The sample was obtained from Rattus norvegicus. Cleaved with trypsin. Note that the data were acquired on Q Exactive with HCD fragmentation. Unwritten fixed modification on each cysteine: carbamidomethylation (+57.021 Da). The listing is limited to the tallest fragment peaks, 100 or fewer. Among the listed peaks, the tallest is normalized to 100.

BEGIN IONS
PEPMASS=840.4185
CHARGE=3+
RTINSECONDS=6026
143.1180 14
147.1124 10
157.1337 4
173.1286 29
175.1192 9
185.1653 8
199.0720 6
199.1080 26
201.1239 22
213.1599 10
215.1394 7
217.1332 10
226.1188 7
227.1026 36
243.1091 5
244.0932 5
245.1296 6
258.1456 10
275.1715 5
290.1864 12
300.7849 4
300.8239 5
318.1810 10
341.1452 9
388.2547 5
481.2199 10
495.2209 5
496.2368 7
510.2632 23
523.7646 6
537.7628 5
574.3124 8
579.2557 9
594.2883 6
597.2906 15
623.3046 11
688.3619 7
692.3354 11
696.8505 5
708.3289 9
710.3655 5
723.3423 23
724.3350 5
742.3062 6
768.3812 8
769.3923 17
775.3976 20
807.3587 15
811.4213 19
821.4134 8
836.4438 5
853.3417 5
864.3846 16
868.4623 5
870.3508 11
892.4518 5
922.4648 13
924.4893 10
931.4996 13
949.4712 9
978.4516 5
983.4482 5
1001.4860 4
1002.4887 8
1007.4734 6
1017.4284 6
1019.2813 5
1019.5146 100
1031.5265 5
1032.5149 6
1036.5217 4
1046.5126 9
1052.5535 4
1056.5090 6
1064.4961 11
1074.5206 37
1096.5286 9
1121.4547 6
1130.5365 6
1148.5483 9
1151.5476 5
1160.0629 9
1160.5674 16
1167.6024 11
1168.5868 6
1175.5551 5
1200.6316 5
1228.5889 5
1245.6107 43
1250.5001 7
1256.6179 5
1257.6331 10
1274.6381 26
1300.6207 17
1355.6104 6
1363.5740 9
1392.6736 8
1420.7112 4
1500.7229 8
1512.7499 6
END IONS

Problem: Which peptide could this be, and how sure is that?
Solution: VTPSQEHLDGPLPEPFSNGEIQK [0.99]

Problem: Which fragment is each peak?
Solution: 147.11: y1; 173.13: a2; 201.12: b2; 258.15: y2-NH3; 275.17: y2; 388.25: y3; 496.24: b5-NH3; 510.26: y9^2+; 574.31: y5; 579.26: int PSQEH; 623.30: y11^2+; 688.36: y6; 692.34: int PSQEHL; 775.40: y7; 892.45: b8; 922.46: y8; 1001.49: y9-H2O; 1002.49: y9-NH3; 1007.47: b9; 1019.51: y9; 1064.50: b10; 1130.54: y10-H2O; 1148.55: y10; 1151.55: y21-NH3^2+; 1160.06: y21^2+; 1160.57: y21^2+ M+1; 1228.59: y11-NH3; 1245.61: y11; 1256.62: b12-H2O; 1257.63: b12-NH3; 1274.64: b12; 1500.72: b14; 1512.75: y14
Likely interfering peptide: LEHDVNIQFPDKDDGNQPQDQITITGYEK/4 at m/z 840.15, with 495.22: b4; 594.29: b5; 597.29: y5; 708.33: b6; 811.42: y7; 821.41: b7; 949.47: b8; 1052.55: y9